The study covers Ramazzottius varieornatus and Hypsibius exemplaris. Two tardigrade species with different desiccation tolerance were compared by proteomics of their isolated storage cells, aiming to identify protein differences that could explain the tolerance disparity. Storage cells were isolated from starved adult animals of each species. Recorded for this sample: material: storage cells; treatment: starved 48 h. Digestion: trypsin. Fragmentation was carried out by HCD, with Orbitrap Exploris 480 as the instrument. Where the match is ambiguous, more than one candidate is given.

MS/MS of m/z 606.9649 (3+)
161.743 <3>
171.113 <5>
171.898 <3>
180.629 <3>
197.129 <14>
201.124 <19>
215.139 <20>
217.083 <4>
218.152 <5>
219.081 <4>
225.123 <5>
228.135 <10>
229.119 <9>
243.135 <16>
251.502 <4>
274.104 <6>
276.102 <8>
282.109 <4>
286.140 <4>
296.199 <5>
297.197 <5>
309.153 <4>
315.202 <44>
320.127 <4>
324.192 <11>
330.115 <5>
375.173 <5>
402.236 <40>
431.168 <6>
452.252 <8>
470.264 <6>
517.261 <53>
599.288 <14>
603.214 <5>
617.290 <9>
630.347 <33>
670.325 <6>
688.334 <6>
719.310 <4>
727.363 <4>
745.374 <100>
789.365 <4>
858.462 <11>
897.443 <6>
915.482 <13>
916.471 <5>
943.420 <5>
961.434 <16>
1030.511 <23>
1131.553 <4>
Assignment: ELVQM[Oxidation]ATDGLDIDSPAK
Confidence in the match: 99%
Also possible: none found
Modifications: oxidation on M5 | Formula: C76H127N19O30S | Cleavages seen: 13 of 16 | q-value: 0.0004 | Organism: Hypsibius exemplaris | Residues the ladder does not order: E1-L2, V3-Q4, A16-K17
Ions assigned:
218.152,y2
315.202,y3
402.236,y4
517.261,y5
630.347,y6
745.374,y7
858.462,y8
915.482,y9
1030.511,y10
1131.553,y11
243.135,b2
470.264,b4
617.290,b5
688.334,b6
961.434,b9
201.124,y2-NH3
727.363,y7-H2O
225.123,b2-H2O
324.192,b3-H2O
452.252,b4-H2O
599.288,b5-H2O
670.325,b6-H2O
943.420,b9-H2O
215.139,a2
171.113,GL internal
217.083,TD internal
219.081,M[Oxidation]A internal
228.135,VQ internal
229.119,LD internal
274.104,TDG internal
276.102,QM[Oxidation] internal
286.140,DGL internal
320.127,M[Oxidation]AT internal
375.173,VQM[Oxidation] internal